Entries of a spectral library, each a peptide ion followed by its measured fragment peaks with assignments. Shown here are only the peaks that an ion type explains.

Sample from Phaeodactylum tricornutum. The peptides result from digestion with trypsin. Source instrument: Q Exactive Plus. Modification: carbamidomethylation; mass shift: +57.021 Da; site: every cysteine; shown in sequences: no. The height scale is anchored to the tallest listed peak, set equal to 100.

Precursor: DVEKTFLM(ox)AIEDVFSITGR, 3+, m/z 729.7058
157.133=8 <internal AI-CO>
175.118=29 <y1>
185.126=7 <internal AI>
187.107=77 <a2>
201.122=32 <internal SI>
207.112=26 <internal FS-CO>
215.102=24 <b2>
229.117=8 <internal VE>
235.107=9 <internal FS>
333.187=9 <y3>
358.161=7 <internal IED>
446.270=12 <y4>
526.261=8 <b9(2+)>
533.301=63 <y5>
680.372=100 <y6>
779.436=30 <y7>
833.441=12 <b7>
894.462=45 <y8>
980.472=9 <b8>
987.506=8 <b9-CH4SO>
1005.502=11 <y9-H2O>
1023.506=91 <y9>
1051.512=32 <b9>
1136.585=8 <y10>
How sure: 99%

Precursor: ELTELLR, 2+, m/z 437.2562
74.060=32 <imm(T)>
84.045=15 <imm(E-H2O)>
86.097=100 <imm(L/I)>
102.055=19 <a1>
158.092=5 <y1-NH3>
175.118=46 <y1>
203.102=9 <internal TE-CO>
213.085=5 <internal TE-H2O>
215.138=41 <a2>
225.121=9 <b2-H2O>
231.096=12 <internal TE>
243.132=6 <b2>
271.176=6 <y2-NH3>
288.201=29 <y2>
326.170=7 <b3-H2O>
401.285=40 <y3>
512.315=7 <y4-H2O>
530.327=19 <y4>
613.366=6 <y5-H2O>
631.374=33 <y5>
How sure: 99%

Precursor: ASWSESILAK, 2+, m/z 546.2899
84.045=5 <imm(E-H2O)>
84.081=13 <imm(K-NH3)>
86.097=100 <imm(L/I)>
129.102=20 <y1-H2O>
130.086=8 <y1-NH3>
131.081=11 <a2>
141.065=5 <b2-H2O>
147.112=15 <y1>
159.076=21 <b2>
159.091=57 <imm(W)>
201.122=7 <y2-NH3>
218.149=11 <y2>
246.123=8 <internal SW-CO>
274.117=6 <internal SW>
331.233=11 <y3>
531.349=7 <y5>
660.391=7 <y6>
747.420=25 <y7>
How sure: 99%

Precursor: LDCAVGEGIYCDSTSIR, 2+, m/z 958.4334
133.042=12 <imm(C(cam))>
136.074=9 <imm(Y)>
159.075=8 <internal GE-CO>
175.118=21 <y1>
187.070=9 <internal GE>
229.116=11 <b2>
232.074=14 <internal CA>
244.091=9 <internal GEG>
276.063=6 <internal DC>
331.142=14 <internal CAV>
347.100=20 <internal DCA>
389.146=25 <b3>
446.167=7 <internal DCAV>
460.186=13 <b4>
559.252=6 <b5>
563.313=27 <y5>
678.333=8 <y6>
838.369=16 <y7>
1001.432=41 <y8>
1114.511=11 <y9>
1171.534=50 <y10>
1300.577=14 <y11>
1357.598=100 <y12>
1456.664=29 <y13>
1527.702=12 <y14>
How sure: 99%